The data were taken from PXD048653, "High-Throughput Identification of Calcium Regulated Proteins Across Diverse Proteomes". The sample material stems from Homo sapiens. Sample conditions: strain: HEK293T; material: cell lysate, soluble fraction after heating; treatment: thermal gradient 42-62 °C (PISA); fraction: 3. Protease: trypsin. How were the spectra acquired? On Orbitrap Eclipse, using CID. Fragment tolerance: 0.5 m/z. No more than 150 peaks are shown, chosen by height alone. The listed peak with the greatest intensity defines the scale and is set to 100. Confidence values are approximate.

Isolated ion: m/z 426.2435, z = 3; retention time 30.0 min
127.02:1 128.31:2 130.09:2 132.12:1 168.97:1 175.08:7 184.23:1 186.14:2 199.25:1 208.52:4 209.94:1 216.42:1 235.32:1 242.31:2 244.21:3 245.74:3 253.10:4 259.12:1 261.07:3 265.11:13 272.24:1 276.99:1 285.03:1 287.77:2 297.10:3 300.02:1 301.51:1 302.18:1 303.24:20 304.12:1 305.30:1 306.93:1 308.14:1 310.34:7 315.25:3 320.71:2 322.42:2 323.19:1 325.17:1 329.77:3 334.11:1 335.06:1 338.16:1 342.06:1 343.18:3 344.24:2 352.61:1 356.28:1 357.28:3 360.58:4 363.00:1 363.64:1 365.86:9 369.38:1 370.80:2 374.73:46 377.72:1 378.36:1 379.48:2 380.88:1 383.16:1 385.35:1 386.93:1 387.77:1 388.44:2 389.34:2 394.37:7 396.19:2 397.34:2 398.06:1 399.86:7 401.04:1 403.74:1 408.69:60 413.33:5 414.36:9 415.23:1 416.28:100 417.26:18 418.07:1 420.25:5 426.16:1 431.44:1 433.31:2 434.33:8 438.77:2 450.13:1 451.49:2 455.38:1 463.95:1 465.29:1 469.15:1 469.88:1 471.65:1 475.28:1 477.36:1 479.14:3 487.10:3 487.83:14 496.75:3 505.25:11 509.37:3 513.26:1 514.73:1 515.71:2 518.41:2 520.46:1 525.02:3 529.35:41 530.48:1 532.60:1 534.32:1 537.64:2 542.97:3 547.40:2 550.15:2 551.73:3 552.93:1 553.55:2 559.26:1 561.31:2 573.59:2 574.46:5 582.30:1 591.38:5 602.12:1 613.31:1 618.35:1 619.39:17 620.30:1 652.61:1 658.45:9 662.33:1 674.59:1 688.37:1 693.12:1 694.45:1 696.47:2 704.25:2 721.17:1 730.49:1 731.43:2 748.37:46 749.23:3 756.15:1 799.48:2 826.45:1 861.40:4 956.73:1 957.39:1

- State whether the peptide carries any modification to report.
  Yes. The peptide carries the following: a TMTpro tag on the N-terminus.

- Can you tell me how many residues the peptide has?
  8 residues long.

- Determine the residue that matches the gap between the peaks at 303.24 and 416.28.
  The spacing comes out at 113.04. That corresponds to leucine or isoleucine (L/I), residue mass 113.08.

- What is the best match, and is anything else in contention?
  [TMTpro]-EANEILQR [0.99]

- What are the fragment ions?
  175.08 is y1 +R; 303.24 is y2 +Q; 416.28 is y3 +L; 529.35 is y4 +I; 265.11 is y4++; 658.45 is y5 +E; 329.77 is y5++; 434.33 is b1 +[TMTpro]-E; 505.25 is b2 +A; 619.39 is b3 +N; 748.37 is b4 +E; 374.73 is b4++; 861.40 is b5 +I; 487.83 is b6++ +L; 365.86 is b4-H2O++; 591.38 is a3; 417.26 is y3 iso1; 530.48 is y4 iso1; 620.30 is b3 iso1; 749.23 is b4 iso1